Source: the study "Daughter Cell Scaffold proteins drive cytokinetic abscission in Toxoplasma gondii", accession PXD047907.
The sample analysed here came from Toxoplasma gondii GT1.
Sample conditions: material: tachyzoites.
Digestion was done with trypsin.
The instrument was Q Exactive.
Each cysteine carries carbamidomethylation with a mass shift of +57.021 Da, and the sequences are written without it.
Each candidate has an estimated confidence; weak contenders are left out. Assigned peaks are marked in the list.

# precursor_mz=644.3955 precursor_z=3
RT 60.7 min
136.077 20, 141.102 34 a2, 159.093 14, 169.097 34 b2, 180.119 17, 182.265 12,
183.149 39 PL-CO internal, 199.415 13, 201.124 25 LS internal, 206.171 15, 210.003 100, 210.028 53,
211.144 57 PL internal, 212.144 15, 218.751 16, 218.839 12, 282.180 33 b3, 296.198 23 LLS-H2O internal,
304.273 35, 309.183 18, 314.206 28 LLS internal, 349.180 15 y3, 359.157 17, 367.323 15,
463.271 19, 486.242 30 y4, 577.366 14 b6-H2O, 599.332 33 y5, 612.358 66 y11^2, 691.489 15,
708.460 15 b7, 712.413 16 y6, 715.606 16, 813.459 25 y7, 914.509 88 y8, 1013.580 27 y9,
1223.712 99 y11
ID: APLLSLLPLVTTILHSSR, 99%
Precursor mass error: +1.6 ppm | Bond coverage: 10 of 17 | Protein match: Uncharacterized protein (TGGT1_267660, S7UHV7) | Protein positions: 829-846 | Precursor neutral mass: 1930.165 Da